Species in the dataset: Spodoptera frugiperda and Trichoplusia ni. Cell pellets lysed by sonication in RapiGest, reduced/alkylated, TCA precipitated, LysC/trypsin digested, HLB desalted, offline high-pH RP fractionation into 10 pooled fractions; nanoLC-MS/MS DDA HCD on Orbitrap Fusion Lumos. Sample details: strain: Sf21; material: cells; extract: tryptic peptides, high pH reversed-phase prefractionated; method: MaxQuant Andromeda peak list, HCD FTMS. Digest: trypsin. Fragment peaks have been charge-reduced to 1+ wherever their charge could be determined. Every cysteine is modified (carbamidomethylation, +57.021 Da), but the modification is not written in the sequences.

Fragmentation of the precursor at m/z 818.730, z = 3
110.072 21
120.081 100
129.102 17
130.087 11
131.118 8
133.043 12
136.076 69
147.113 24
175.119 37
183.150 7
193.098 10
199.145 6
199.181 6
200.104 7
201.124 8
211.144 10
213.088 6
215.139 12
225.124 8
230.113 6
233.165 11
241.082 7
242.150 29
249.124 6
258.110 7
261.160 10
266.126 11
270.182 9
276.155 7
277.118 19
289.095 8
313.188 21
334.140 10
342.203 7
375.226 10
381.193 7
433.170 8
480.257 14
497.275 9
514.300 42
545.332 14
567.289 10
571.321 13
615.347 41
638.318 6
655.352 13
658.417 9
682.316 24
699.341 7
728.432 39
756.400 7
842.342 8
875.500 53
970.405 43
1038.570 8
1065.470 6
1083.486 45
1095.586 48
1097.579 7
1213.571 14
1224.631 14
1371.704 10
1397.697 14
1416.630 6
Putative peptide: HQTLSDCQLFEGYFITPLER
Certainty: very strong, 99%
Close rivals: none
Cleavages seen: 15 of 19
Order not fixed by the main ion series: H1-Q2, T3-L4, P17-E19
Marked peaks:
110.072 21 imm(H)
120.081 100 imm(F)
129.102 17 ?
130.087 11 ?
131.118 8 ?
133.043 12 imm(C(cam))
136.076 69 imm(Y)
147.113 24 ?
175.119 37 y(1)
183.150 7 internal PL-CO
193.098 10 ?
199.145 6 ?
199.181 6 ?
200.104 7 ?
201.124 8 internal LS
211.144 10 internal PL
213.088 6 ?
215.139 12 internal TL
225.124 8 ?
230.113 6 internal QT
233.165 11 internal LF-CO
241.082 7 ?
242.150 29 internal QL
249.124 6 internal FE-CO
258.110 7 ?
261.160 10 internal LF
266.126 11 b(2)
270.182 9 ?
276.155 7 ?
277.118 19 internal FE
289.095 8 internal CQ
313.188 21 ?
334.140 10 internal FEG
342.203 7 ?
375.226 10 ?
381.193 7 ?
433.170 8 ?
480.257 14 b(4)
497.275 9 y(4)-NH3
514.300 42 y(4)
545.332 14 ?
567.289 10 b(5)
571.321 13 ?
615.347 41 y(5)
638.318 6 ?
655.352 13 ?
658.417 9 ?
682.316 24 b(6)
699.341 7 ?
728.432 39 y(6)
756.400 7 ?
842.342 8 b(7)
875.500 53 y(7)
970.405 43 b(8)
1038.570 8 y(8)
1065.470 6 ?
1083.486 45 b(9)
1095.586 48 y(9)
1097.579 7 ?
1213.571 14 ?
1224.631 14 y(10)
1371.704 10 y(11)
1397.697 14 ?
1416.630 6 b(12)